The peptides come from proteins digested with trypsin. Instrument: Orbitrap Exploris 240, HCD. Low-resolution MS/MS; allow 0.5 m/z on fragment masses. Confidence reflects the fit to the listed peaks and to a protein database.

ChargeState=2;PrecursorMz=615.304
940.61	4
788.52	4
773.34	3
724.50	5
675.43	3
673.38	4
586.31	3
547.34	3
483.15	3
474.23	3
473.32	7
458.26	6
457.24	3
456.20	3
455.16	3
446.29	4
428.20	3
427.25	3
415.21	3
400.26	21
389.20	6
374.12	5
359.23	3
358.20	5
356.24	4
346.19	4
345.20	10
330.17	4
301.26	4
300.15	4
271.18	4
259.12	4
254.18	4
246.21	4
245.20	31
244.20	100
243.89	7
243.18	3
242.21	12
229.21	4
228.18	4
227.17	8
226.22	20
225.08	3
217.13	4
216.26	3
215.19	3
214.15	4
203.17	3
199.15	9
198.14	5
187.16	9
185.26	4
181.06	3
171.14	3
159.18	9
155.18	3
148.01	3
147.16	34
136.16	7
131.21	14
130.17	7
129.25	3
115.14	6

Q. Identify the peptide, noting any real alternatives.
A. DAIDSGNVITPQ
How sure: 99%
Other possibilities: none

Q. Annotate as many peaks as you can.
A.
y1-NH3: 130.17
y1: 147.16
a2: 159.18
b2: 187.16
y2-H2O: 226.22
y2: 244.20
b3: 300.15
y3: 345.20
b4: 415.21
y4: 458.26
b7: 673.38